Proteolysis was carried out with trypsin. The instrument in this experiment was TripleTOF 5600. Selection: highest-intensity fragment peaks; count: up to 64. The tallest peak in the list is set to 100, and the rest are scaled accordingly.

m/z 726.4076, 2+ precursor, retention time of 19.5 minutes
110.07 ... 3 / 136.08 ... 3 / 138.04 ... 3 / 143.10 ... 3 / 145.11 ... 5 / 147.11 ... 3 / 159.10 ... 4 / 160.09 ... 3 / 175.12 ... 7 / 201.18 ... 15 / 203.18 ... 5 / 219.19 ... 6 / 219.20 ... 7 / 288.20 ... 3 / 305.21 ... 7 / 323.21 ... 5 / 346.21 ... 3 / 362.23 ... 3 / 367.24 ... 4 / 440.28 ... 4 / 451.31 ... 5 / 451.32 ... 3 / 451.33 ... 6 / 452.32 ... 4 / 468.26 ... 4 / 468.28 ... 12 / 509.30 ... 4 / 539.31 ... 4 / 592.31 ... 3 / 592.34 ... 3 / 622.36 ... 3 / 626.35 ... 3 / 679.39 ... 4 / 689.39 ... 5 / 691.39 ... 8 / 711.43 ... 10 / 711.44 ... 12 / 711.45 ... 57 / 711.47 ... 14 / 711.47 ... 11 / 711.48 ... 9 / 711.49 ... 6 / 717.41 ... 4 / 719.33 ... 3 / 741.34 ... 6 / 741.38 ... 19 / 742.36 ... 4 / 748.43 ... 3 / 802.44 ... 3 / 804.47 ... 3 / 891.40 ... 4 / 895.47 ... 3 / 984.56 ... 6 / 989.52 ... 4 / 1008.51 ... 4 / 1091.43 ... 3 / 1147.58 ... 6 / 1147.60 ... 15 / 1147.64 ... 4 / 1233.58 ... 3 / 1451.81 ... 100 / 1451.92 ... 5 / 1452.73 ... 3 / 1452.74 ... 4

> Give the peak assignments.
y_1+ +R (175.12) | y_7+ (711.45) | y_10+ +ASD (984.56) | b_1+ +(itraq8)-Y (468.28) | b_2+ +A (539.31) | b_3+ +S (626.35) | b_4+ +D (741.38) | a_1+ (440.28) | parent-H2O++ (717.41) | parent+ (1451.81) | Y immonium (136.08)

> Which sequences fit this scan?
#1 (itraq8)-YASDPGLVLGR (prob. 99%)

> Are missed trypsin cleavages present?
It has none.

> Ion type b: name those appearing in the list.
b1, b2, b3 and b4.

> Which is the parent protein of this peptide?
Enhancer of mRNA-decapping protein 4 WD40 repeat region domain-containing protein (Ahy_B04g069650, A0A444ZD55), residues 286 to 296; number of other genes with the same peptide: 1.

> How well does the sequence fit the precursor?
Calc. m/z 726.4116, error -5.5 ppm.